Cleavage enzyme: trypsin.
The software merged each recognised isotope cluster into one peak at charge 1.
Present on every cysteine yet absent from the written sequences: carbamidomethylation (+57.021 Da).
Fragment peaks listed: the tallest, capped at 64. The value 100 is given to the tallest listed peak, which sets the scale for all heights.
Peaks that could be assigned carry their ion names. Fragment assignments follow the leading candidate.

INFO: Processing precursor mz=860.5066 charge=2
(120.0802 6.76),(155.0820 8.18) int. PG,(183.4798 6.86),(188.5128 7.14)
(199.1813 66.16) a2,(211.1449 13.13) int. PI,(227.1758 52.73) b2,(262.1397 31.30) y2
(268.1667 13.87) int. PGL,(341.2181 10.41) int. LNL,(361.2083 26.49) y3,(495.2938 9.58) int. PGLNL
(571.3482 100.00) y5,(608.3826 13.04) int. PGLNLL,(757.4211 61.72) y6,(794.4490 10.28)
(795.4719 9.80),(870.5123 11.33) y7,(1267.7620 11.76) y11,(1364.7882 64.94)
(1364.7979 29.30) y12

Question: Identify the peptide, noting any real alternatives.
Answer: ILEPGLNLLWPIVDK
Probability: 99%

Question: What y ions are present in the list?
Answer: y2, y3, y5, y6, y7, y11 and y12.

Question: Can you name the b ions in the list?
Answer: b2.